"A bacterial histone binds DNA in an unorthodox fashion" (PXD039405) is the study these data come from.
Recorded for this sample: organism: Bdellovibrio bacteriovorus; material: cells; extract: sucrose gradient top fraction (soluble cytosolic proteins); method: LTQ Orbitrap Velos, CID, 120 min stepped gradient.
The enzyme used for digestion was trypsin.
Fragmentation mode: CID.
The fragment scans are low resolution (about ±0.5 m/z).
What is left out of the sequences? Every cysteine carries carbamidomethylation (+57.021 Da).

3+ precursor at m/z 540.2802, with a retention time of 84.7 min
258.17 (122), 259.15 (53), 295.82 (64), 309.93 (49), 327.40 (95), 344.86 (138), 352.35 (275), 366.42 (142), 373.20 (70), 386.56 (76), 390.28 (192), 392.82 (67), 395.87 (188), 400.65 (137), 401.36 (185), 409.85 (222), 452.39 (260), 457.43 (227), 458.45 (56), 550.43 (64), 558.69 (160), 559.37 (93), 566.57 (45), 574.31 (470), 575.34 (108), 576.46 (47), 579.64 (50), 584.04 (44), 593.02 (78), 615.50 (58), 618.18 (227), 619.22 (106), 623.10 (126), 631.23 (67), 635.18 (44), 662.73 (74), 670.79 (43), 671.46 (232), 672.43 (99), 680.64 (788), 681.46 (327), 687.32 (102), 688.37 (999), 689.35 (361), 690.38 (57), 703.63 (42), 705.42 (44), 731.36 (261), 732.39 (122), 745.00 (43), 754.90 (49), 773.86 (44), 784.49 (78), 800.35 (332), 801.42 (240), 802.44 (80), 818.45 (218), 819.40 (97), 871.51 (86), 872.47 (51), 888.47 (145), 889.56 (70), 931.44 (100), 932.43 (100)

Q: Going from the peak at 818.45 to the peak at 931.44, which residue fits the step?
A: The interval measures 112.99 and matches leucine or isoleucine (L/I), residue mass 113.08.

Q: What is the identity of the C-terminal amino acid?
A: Lysine [K].

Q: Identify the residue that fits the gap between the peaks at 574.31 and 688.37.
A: The observed gap, 114.06, agrees with the residue mass of asparagine (N), 114.04.

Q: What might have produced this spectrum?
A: PYHGYISLNAINEK
ID confidence: near certain
Other candidates: none

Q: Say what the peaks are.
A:
m/z 688.37: y6
m/z 574.31: y5
m/z 689.35: y6+i
m/z 800.35: b7-H2O
m/z 731.36: b6
m/z 457.43: b8-H2O^2
m/z 618.18: b5
m/z 409.85: b7^2
m/z 818.45: b7
m/z 390.28: y3
m/z 401.36: y7^2
m/z 558.69: b10^2
m/z 888.47: y8
m/z 366.42: b6^2
m/z 344.86: y6^2
m/z 732.39: b6+i
m/z 258.17: y2-H2O
m/z 575.34: y5+i
m/z 619.22: b5+i
m/z 931.44: b8
m/z 819.40: b7+i
m/z 373.20: y3-NH3
m/z 889.56: y8+i
m/z 615.50: b11^2

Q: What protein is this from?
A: Uncharacterized protein (B9G79_09395, A0A1Z3N8G7, Bdellovibrio bacteriovorus), residues 470 to 483.

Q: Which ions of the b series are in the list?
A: b5, b6, b7, b8, b10 and b11.